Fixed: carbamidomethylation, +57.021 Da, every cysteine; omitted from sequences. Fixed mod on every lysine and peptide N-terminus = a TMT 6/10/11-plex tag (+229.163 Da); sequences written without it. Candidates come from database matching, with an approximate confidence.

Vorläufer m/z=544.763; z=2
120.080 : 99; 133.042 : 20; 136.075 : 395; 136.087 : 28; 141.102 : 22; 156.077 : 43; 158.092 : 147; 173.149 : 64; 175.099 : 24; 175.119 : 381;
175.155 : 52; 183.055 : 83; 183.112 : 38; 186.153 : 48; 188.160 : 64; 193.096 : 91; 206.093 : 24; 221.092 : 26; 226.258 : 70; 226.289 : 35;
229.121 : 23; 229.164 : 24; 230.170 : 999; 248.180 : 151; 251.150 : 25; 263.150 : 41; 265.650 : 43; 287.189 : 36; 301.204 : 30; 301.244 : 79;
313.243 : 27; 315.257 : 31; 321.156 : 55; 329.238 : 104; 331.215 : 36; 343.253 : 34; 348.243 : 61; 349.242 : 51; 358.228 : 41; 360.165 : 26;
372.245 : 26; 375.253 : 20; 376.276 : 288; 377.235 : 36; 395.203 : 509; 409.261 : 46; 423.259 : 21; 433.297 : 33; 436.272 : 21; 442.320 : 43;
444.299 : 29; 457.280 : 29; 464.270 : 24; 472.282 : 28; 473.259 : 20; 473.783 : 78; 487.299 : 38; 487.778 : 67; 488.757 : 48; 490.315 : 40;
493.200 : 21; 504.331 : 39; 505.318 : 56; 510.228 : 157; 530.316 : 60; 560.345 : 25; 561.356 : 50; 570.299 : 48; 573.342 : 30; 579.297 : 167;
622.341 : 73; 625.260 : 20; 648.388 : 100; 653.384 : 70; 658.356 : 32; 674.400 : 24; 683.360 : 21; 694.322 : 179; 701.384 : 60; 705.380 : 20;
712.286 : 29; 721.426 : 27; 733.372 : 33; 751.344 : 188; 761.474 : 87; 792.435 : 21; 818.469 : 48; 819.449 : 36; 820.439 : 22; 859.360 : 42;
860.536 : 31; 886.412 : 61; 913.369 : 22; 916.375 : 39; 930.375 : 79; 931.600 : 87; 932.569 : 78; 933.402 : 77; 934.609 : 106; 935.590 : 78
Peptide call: FSDDGYR
Chance of being right: 99%
Theoretical neutral mass: 1087.5137 Da; Explained intensity: 46%; Bonds covered: 6 of 6; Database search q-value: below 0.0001
Identified fragments:
y1	175.119
y3	395.203
y4	510.228
y5	625.260
y6	712.286
b1	377.235
b2	464.270
b3	579.297
b4	694.322
b5	751.344
y1-NH3	158.092
y2-NH3	321.156
y4-NH3	493.200
a1	349.242
a2	436.272
imm. F	120.080
imm. Y	136.075
cleaved tag	230.170

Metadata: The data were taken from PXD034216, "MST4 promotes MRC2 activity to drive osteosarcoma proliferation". Source organism: Homo sapiens. Protease for the digest: trypsin. Peptides were fragmented with HCD and the spectra were recorded on Orbitrap Fusion.